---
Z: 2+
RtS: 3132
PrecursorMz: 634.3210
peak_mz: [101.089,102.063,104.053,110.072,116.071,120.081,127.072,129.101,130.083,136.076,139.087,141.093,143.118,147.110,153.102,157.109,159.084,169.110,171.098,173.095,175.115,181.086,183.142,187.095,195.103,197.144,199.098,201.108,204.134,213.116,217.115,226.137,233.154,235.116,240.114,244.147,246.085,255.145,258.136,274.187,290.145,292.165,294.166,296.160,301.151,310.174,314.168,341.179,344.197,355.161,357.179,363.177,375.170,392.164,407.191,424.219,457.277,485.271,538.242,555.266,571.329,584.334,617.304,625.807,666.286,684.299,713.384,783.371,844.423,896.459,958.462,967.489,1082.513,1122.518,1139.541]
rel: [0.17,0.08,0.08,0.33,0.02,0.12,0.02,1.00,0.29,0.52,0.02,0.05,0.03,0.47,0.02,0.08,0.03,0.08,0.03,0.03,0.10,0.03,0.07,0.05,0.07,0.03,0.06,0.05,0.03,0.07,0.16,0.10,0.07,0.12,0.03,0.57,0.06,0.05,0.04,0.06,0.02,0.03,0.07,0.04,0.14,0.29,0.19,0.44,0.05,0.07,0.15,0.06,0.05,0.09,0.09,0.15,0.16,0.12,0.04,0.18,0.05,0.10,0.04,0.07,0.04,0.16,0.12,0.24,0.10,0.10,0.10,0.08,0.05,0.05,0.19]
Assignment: KGDAIVEMNYK 99%
Monoisotopic mass: 1266.6278 Da; Error: -0.3 ppm; Bond coverage: 9 of 10; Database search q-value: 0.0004; Precursor neutral mass: 1266.627 Da; Order taken from the database: Y10-K11
Annotated peaks: {"310.174": "y2", "424.219": "y3", "555.266": "y4", "684.299": "y5", "783.371": "y6", "896.459": "y7", "967.489": "y8", "1082.513": "y9", "1139.541": "y10", "301.151": "b3", "485.271": "b5", "584.334": "b6", "713.384": "b7", "844.423": "b8", "958.462": "b9", "129.101": "y1-H2O", "292.165": "y2-H2O", "407.191": "y3-NH3", "666.286": "y5-H2O", "1122.518": "y10-NH3", "355.161": "b4-NH3", "457.277": "a5", "625.807": "p-NH3(2+)", "357.179": "internal GDAI", "104.053": "immonium M", "136.076": "immonium Y"}

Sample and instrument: The sample was taken from Campylobacter jejuni subsp. jejuni 81116. Conditions of this sample: strain: 81116; genome: CP000814; material: cells; extract: periplasmic proteins (osmotic shock, TCA precipitation); medium: BHI with 5% fetal bovine serum; time: 16-18 h; setting: microaerobic, 37 °C. The proteins had been digested by trypsin. Instrument = Q Exactive.